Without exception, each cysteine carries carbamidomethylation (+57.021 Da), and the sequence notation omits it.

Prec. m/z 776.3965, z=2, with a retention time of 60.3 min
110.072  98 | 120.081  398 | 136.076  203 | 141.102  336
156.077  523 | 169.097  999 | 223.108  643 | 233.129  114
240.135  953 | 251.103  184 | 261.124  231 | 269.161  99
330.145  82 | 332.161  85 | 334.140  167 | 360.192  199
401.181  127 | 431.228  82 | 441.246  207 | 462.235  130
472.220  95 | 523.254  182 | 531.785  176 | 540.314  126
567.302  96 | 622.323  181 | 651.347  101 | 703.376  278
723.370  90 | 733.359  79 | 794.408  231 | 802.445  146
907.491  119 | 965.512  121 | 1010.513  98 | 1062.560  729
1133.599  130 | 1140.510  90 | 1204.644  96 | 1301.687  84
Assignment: SFPSAPYVYVTAIH
Probability: 99%
Calculated mass: 1550.7769 Da | Matched intensity: 48% | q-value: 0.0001 | From protein: Uncharacterized protein LOC116292207 (LOC116292207, A0A6P8HHL5) | Location: 142-155 | Termini: one end was not made by the enzyme | Stretches of unproven order: S1-P3, T11-A12
Peaks accounted for:
110.072,imm(H)
120.081,imm(F)
136.076,imm(Y)
156.077,y1
269.161,y2
332.161,b3
360.192,PYV internal
401.181,b4-H2O
431.228,APYV internal
441.246,y4
472.220,b5-H2O
523.254,PYVY internal
531.785,y9²⁺
540.314,y5
567.302,y10²⁺
622.323,PYVYV internal
703.376,y6
723.370,PYVYVT internal
802.445,y7
965.512,y8
1062.560,y9
1133.599,y10

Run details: Species of origin: Actinia fragacea. Sample details: extract: SDT buffer protein extract, trypsin digest. Proteolytic enzyme: trypsin. Acquired on Q Exactive HF with HCD.